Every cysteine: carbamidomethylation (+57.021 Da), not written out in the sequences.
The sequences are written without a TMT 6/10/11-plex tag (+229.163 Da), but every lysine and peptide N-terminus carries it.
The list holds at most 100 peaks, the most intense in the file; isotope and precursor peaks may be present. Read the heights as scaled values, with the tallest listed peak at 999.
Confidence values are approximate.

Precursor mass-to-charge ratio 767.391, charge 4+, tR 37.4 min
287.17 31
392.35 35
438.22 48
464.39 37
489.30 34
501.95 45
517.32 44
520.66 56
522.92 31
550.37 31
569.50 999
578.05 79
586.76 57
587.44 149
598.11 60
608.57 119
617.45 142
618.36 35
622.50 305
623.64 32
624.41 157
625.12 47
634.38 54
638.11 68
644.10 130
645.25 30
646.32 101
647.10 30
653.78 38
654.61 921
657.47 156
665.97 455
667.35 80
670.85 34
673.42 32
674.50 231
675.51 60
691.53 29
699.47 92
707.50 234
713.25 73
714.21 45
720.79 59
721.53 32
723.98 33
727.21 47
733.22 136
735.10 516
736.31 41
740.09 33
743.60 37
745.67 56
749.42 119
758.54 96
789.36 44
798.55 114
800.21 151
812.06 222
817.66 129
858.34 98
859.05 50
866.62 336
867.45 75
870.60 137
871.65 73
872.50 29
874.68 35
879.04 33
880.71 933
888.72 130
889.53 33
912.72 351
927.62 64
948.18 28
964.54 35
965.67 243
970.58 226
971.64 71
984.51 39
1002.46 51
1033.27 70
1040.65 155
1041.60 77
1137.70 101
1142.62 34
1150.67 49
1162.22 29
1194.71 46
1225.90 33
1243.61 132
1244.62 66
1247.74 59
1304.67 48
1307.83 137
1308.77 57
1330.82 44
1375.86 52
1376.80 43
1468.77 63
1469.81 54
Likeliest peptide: GDRGENGSP[+15.9949]GAPGAPGHP[+15.9949]GPP[+15.9949]GPVGPSGK
Estimated confidence: leaning
Also possible: -
Neutral mass: 3065.535 Da
Labelled peaks:
ion	m/z
b1	287.17
y8++	464.39
y10++	569.50
y4	617.45
y4 iso1	618.36
b11++	622.50
b19+++	644.10
y12++	654.61
y5-NH3	657.47
y5	674.50
y5 iso1	675.51
b13++	699.47
b22+++	733.22
b14++	735.10
b24+++	798.55
y15++	800.21
b16++	812.06
b25+++	817.66
b6	858.34
y7	870.60
y7 iso1	871.65
b17++	880.71
y18++	912.72
y8	927.62
y19++	948.18
b19++	965.67
b8-H2O	984.51
b8	1002.46
y21++	1033.27
y9	1040.65
y9 iso1	1041.60
y10	1137.70
y24++	1162.22
y11	1194.71
b11	1243.61
b11 iso1	1244.62
y12	1307.83
y12 iso1	1308.77
b14	1468.77
b14 iso1	1469.81

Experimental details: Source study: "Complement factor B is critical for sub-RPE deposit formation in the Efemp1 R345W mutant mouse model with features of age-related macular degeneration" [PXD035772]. The analysed material came from Mus musculus. Protein digestion was performed with trypsin. Which instrument and fragmentation? Orbitrap Fusion Lumos and CID. Fragment masses are of low resolution, good to about 0.5 m/z.